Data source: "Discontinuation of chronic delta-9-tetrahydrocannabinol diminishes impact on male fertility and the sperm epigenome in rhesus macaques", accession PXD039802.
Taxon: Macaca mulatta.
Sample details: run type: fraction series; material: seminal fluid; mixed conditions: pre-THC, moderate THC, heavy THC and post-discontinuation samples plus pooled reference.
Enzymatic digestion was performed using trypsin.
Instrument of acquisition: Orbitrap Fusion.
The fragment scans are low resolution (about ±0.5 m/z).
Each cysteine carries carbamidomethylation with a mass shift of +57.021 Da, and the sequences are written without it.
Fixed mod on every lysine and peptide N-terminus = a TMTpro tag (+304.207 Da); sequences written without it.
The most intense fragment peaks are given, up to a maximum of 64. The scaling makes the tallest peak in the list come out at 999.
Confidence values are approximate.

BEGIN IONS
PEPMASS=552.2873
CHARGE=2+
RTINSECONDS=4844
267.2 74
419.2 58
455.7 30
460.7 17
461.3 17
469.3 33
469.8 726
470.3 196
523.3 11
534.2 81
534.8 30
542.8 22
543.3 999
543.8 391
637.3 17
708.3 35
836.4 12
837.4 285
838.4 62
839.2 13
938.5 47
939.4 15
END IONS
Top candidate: AFNAETF
Estimated confidence: 0.99
Lower-ranked matches: none close
Chemical formula: C45[13C]7H75N9[15N]2O15 | Theoretical neutral mass: 1102.5620 Da | Precursor mass error: -1.7 ppm | Matched intensity: 49% | Backbone bonds with an ion: 5 of 6 | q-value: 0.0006 | Peptide ends: one end was not made by the enzyme | Order not fixed by the main ion series: A1-F2
Annotated peaks: 267.2 (y2+); 523.3 (b2+); 543.3 (precursor-H2O++); 637.3 (b3+); 708.3 (b4+); 837.4 (b5+); 838.4 (b5+ M+1); 938.5 (b6+); 939.4 (b6+ M+1)